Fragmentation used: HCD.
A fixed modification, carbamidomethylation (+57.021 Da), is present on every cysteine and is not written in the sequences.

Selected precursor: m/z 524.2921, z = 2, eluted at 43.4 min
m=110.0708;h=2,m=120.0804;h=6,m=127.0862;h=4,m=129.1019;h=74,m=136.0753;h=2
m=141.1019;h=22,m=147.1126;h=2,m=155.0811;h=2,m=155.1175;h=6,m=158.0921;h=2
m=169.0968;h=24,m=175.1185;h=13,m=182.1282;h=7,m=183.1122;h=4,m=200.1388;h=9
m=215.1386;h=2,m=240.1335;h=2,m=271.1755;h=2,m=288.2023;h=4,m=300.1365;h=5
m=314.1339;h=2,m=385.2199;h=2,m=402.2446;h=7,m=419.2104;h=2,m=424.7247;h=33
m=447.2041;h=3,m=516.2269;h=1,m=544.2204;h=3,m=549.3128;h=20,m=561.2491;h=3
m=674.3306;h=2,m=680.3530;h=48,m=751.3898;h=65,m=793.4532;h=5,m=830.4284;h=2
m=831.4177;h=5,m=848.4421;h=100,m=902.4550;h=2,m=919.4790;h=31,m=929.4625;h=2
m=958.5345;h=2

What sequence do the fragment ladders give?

The precursor appears at m/z 524.2921 with charge 2+; its neutral mass is 1046.570 Da.

y ladder, read from the C-terminal end, beginning with water plus a proton (19.018):
y1 175.1185: +156.1007 = R
y2 288.2023: +113.0838 = L/I
y3 402.2446: +114.0423 = N
y4 549.3128: +147.0682 = F
y5 680.3530: +131.0402 = M
y6 751.3898: +71.0368 = A
y7 848.4421: +97.0523 = P
y8 919.4790: +71.0369 = A
Whole peptide (MH+) minus the last y ion: 128.10 = K

The peptide comes out as KAPAMFNIR, calculated mass 1046.570 Da. These steps cannot tell L from I.

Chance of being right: 99%
Fragment annotation: 120.0804 immonium F, 141.1019 AP-CO internal, 158.0921 y1-NH3, 169.0968 AP internal, 175.1185 y1, 182.1282 b2-H2O, 183.1122 b2-NH3, 200.1388 b2, 240.1335 APA internal, 271.1755 y2-NH3, 288.2023 y2, 300.1365 PAM internal, 385.2199 y3-NH3, 402.2446 y3, 424.7247 y7²⁺, 447.2041 PAMF internal, 549.3128 y4, 561.2491 PAMFN internal, 674.3306 PAMFNI internal, 680.3530 y5, 751.3898 y6, 831.4177 y7-NH3, 848.4421 y7, 902.4550 y8-NH3, 919.4790 y8